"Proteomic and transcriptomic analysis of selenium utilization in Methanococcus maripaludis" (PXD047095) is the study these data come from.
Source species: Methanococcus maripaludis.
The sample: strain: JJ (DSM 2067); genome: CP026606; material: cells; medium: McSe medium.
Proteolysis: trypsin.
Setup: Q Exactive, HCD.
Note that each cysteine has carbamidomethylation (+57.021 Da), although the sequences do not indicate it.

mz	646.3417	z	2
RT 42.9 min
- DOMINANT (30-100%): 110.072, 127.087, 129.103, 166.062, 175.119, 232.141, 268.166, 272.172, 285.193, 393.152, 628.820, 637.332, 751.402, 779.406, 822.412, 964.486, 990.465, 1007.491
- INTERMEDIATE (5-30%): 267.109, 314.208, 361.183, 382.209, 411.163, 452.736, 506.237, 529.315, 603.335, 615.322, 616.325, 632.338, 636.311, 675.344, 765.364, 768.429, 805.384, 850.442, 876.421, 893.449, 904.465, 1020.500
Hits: {"(fo)-HTGSIGPWRPR": "highly likely, 85%"}
Modifications: formylation on the N-terminus; Formula: C57H86N20O15; Theoretical neutral mass: 1290.6582 Da; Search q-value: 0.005; Source protein: Large ribosomal subunit protein uL3 (rpl3, Q6LX10); Protein positions: 230-240; Taxon: Methanococcus maripaludis; Precursor neutral mass: 1290.669 Da
Identified fragments: precursor-H2O++ 637.332, imm(H) 110.072, y2 272.172, y1 175.119, y6-NH3 751.402, internal-IGP 268.166, b4-H2O 393.152, b1 166.062, b2 267.109, b4 411.163, y6 768.429, b5-H2O 506.237, b9 1020.500